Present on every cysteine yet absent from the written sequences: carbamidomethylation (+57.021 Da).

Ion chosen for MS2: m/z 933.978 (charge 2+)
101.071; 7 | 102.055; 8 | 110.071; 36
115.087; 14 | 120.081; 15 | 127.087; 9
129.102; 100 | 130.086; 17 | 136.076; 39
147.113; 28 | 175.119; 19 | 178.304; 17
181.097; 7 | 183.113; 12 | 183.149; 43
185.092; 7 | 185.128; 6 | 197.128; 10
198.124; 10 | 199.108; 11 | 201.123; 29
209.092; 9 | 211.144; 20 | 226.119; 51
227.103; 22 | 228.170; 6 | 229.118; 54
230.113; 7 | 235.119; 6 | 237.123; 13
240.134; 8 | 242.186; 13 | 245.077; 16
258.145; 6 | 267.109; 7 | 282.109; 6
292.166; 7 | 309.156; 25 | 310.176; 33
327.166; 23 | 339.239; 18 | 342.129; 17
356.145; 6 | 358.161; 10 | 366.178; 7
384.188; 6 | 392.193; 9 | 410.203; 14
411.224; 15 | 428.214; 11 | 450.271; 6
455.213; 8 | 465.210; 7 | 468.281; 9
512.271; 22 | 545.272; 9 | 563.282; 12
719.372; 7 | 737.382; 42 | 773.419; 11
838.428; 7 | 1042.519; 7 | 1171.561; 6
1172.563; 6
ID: LDEPLKEGFTPQTTYK, 0.99
Formula: C85H131N19O28
Intensity explained: 54%
Backbone bonds with an ion: 11 of 15
Matched peaks: 147.113 (y1), 310.176 (y2), 411.224 (y3), 512.271 (y4), 737.382 (y6), 838.428 (y7), 1042.519 (y9), 1171.561 (y10), 229.118 (b2), 358.161 (b3), 455.213 (b4), 129.102 (y1-H2O), 130.086 (y1-NH3), 292.166 (y2-H2O), 719.372 (y6-H2O), 201.123 (a2), 309.156 (int TPQ-H2O), 327.166 (int TPQ), 339.239 (int PLK), 342.129 (int DEP), 428.214 (int TPQT), 468.281 (int EPLK), 101.071 (imm. Q), 102.055 (imm. E), 120.081 (imm. F), 136.076 (imm. Y), 1172.563 (y10 M+1)

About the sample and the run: Species sampled: Scylla paramamosain. Proteins were cut into peptides with trypsin. Run on Orbitrap Fusion Lumos, fragmented with HCD.